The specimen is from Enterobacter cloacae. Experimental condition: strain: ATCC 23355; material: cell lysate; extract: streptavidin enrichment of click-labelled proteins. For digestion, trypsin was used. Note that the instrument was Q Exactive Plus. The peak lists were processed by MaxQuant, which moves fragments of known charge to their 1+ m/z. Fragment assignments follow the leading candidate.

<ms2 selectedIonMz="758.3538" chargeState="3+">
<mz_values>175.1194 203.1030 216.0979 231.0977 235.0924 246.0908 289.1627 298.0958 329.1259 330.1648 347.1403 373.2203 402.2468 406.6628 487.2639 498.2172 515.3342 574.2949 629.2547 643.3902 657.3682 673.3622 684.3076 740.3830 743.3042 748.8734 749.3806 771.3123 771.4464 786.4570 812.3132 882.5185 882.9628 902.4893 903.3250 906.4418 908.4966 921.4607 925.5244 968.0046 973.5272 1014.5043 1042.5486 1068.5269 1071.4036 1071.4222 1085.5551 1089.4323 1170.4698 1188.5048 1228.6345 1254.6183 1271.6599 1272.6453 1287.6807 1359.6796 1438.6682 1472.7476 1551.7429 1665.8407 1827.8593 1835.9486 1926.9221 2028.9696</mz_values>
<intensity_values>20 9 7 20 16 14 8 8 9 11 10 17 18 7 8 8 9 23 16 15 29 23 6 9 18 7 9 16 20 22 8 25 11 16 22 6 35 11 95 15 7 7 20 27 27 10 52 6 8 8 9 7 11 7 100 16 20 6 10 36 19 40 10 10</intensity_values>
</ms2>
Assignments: 175.1194 y1; 289.1627 y2; 402.2468 y3; 515.3342 y4; 643.3902 y5; 771.4464 y6; 902.4893 y7; 973.5272 y8; 487.2639 y8++; 1359.6796 y13; 748.8734 y14++; 1827.8593 y17; 1926.9221 y18; 1014.5043 y19++; 246.0908 b2; 347.1403 b3; 329.1259 b3-H2O; 743.3042 b15-NH3++; 330.1648 internal TVE; 749.3806 y14++ isotope
Assignment: MNTVEMAHGSGGQAMQQLINR 90%
Modifications: none
Calculated monoisotopic mass: 2272.0511 Da
Error: -5.1 ppm
Matched intensity: 22%
Backbone bonds with an ion: 13 of 20
Neutral mass: 2272.040 Da
Residues the ladder does not order: M1-N2, E5-A7, G9-Q13